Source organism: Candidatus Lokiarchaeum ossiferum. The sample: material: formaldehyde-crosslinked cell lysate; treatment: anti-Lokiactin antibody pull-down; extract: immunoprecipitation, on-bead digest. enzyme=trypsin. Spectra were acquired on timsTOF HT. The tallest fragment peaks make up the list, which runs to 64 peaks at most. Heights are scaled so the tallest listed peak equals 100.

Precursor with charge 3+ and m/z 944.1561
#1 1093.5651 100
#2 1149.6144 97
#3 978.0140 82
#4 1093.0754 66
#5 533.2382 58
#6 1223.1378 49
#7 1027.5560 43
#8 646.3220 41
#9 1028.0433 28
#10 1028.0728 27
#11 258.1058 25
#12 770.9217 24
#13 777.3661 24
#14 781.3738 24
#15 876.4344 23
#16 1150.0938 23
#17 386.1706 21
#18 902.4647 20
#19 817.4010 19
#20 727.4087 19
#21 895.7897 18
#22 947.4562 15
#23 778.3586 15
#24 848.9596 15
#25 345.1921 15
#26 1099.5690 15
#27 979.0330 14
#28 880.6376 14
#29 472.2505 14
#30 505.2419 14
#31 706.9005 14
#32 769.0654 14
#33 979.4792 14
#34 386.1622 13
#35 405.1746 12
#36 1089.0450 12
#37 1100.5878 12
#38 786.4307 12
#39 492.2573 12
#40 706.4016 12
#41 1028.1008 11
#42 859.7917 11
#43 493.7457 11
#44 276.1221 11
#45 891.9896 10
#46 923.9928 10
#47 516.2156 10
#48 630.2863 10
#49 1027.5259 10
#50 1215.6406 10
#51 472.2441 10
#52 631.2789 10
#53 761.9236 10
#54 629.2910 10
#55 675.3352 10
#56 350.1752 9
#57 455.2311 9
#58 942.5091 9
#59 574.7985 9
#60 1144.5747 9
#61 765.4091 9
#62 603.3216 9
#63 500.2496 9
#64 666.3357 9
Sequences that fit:
1. GAEQFIMVATSRPETLLGDSAIATHSK | probable, 90%
Formula: C122H200N34O41S | Theoretical neutral mass: 2829.4331 Da | Share of listed intensity explained: 51% | Backbone bonds with an ion: 12 of 26 | Taxon: Candidatus Lokiarchaeum | Measured neutral mass: 2829.446 Da | Residues the ladder does not order: G1-E3, T10-L16, G18-S20, A21-I22, T24-K27
Matched peaks:
y4: 472.2505
y7: 727.4087
y10 2+: 493.7457
y11: 1099.5690
y18 2+: 942.5091
y19 2+: 978.0140
y20 2+: 1027.5560
y21 2+: 1093.0754
y22 2+: 1149.6144
y23 2+: 1223.1378
b3: 258.1058
b4: 386.1706
b5: 533.2382
b6: 646.3220
b7: 777.3661
b8: 876.4344
b9: 947.4562
b22 2+: 1144.5747
y4-NH3: 455.2311
b5-NH3: 516.2156
b6-NH3: 629.2910
a5: 505.2419
internal EQF: 405.1746